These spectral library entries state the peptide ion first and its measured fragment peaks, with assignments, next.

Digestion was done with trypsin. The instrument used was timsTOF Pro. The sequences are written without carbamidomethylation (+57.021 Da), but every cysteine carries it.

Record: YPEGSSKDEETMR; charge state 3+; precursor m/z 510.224
233.132 2 = a2+ | 406.167 2 | 407.208 3 = y3+ | 415.682 2 | 416.181 3 |
427.123 2 | 435.698 2 | 439.186 2 | 447.695 2 | 450.200 2 |
461.192 2 | 466.872 2 | 477.197 3 | 532.732 2 = y9-H2O++ | 533.743 3 |
541.744 3 = y9++ | 552.736 2 = b10-H2O++ | 561.245 2 = y10-H2O++ | 579.294 2 | 585.279 5 |
603.750 3 = b11-NH3++ | 625.770 13 = y11-H2O++ | 633.289 2 | 634.770 12 = y11++ | 636.790 3 |
641.269 2 | 657.267 2 | 665.284 4 = y5+ | 665.310 2 | 666.306 3 |
666.787 2 | 683.398 2 | 764.272 2 | 780.319 14 = y6+ | 817.292 2 |
995.452 2 = y8+ | 1139.496 18 = y10+ | 1269.536 13 | 1365.593 100 = y12+ | 1528.663 31 = parent+
How sure: confident

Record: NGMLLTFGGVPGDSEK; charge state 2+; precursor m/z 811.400
303.110 14 = b3+ | 363.190 6 = y3+ | 398.184 4 = b4-H2O+ | 399.168 4 = b4-NH3+ | 416.196 8 = b4+ |
478.211 4 = y4+ | 482.205 4 | 484.258 3 | 486.181 6 = internal PGDSE | 500.218 3 |
500.230 3 | 512.252 4 = b5-NH3+ | 517.247 3 | 529.286 7 = b5+ | 562.245 3 |
601.282 3 | 602.323 4 | 612.317 4 = b6-H2O+ | 614.277 7 = y6-H2O+ | 630.325 5 = b6+ |
632.286 100 = y6+ | 632.321 3 | 635.290 3 | 646.303 8 | 717.297 3 |
731.360 5 = y7+ | 759.383 9 = b7-H2O+ | 788.374 17 = y8+ | 808.386 4 | 816.407 3 = b8-H2O+ |
845.398 39 = y9+ | 944.494 3 | 972.489 3 = b10-H2O+ | 990.506 7 = b10+ | 992.469 32 = y10+ |
1007.369 5 | 1093.513 39 = y11+ | 1206.596 21 = y12+ | 1367.671 3 | 1622.604 4
How sure: confident

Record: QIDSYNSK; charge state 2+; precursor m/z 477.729
216.128 12 | 234.141 9 = y2+ | 278.112 10 = internal YN | 312.117 13 | 318.788 11 |
348.114 13 | 348.188 46 = y3+ | 356.767 12 | 359.760 11 | 363.131 10 |
365.143 23 = internal SYN | 365.172 13 | 366.214 11 | 398.195 11 | 426.188 18 |
426.210 12 | 437.714 12 | 442.848 10 | 452.176 9 = internal SYNS | 453.182 10 |
454.628 17 | 463.233 12 | 468.735 10 | 469.225 15 | 502.220 14 |
511.249 29 = y4+ | 561.227 9 | 561.258 30 | 580.270 12 = y5-H2O+ | 589.261 11 = b5-H2O+ |
598.280 47 = y5+ | 598.299 13 | 657.369 12 | 658.272 10 | 658.421 10 |
678.270 28 | 696.295 39 | 713.306 100 = y6+ | 791.350 12 | 826.399 16 = y7+
How sure: confident